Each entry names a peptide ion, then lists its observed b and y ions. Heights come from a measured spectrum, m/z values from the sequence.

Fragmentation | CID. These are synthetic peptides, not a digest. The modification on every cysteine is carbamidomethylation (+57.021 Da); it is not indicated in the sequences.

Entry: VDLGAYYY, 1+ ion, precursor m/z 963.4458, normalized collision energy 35
345.14=0.02 y2,
456.25=0.07 b5,
508.21=0.05 y3,
579.24=0.01 y4,
619.31=0.53 b6,
636.27=0.02 y5,
749.35=0.14 y6,
782.37=1.00 b7

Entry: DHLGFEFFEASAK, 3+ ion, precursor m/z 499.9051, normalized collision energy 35
147.11=0.02 y1,
218.15=0.04 y2,
253.09=0.03 b2,
305.18=0.12 y3,
326.67=0.43 y6++,
350.16=0.19 b6++,
366.18=0.02 b3,
376.22=0.35 y4,
400.20=1.00 y7++,
423.20=0.03 b4,
423.69=0.62 b7++,
464.72=0.04 y8++,
505.26=0.28 y5,
561.75=0.23 b9++,
570.27=0.20 b5,
597.27=0.19 b10++,
623.31=0.02 y11++,
640.78=0.13 b11++,
652.33=0.85 y6,
676.30=0.03 b12++,
699.31=0.67 b6,
799.40=0.28 y7,
846.38=0.37 b7,
993.45=0.03 b8

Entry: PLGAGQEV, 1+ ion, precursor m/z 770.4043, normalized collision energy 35
247.13=0.02 y2,
268.17=0.10 b3,
339.20=0.22 b4,
375.19=0.02 y3,
396.22=0.11 b5,
432.21=0.05 y4,
503.25=0.06 y5,
524.28=0.56 b6,
560.27=0.42 y6,
653.33=1.00 b7,
673.35=0.17 y7